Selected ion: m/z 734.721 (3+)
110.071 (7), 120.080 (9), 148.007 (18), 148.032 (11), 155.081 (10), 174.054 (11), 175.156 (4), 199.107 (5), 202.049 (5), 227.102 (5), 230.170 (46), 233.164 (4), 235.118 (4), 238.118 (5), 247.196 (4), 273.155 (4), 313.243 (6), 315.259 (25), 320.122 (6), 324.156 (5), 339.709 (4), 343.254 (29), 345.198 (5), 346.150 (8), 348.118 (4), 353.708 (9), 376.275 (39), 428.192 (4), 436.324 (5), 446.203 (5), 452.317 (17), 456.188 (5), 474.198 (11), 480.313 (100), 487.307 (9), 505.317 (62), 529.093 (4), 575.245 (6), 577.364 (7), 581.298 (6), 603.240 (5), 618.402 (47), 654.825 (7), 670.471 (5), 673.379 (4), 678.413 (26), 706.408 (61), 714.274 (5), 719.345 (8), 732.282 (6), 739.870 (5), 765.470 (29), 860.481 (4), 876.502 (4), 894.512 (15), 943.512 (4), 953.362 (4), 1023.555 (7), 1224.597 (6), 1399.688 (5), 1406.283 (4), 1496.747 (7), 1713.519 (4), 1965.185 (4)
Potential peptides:
#1 [+229.1629]-IHPEPGTW[+31.9898]EEFLEK[+229.1629] (90%)
Elemental formula: C96[13C]8H154N20[15N]2O30; Calculated monoisotopic mass: 2201.1410 Da; Explained intensity: 82%; Protein: Sulfotransferase 1 family member D1 (Sult1d1, Q3UZZ6); Measured neutral mass: 2201.141 Da
Peaks accounted for:
ion	m/z
y1 +K[+229.1629]	376.275
y2 +E	505.317
y3 +L	618.402
y4 +F	765.470
y5 +E	894.512
y6 +E	1023.555
y9 +GTW[+31.9898]	1399.688
y10 +P	1496.747
b1 +[+229.1629]-I	343.254
b2 +H	480.313
b3 +P	577.364
b4 +E	706.408
b4^2	353.708
b6 +PG	860.481
b9^2 +TW[+31.9898]E	654.825
b10^2 +E	719.345
y2-H2O	487.307
y5-H2O	876.502
y7-NH3	1224.597
y10-H2O^2	739.870
b7-H2O	943.512
b8-H2O^2	581.298
a1	315.259
a2	452.317
a4	678.413
internal PG	155.081
internal PE-CO	199.107
internal PE	227.102
internal HP	235.118
internal TW[+31.9898]	320.122
internal PEP	324.156
internal W[+31.9898]E	348.118
internal PGTW[+31.9898]	474.198
internal PGTW[+31.9898]E	603.240
internal PGTW[+31.9898]EE	732.282
H immonium	110.071
F immonium	120.080
whole tag	230.170

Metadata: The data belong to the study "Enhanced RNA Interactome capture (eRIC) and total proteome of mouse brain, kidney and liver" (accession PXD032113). Organism: Mus musculus. Conditions of this sample: strain: C57BL/6J; genotype: wild type. Digestion of the proteins employed trypsin. The instrument was Orbitrap Fusion Lumos.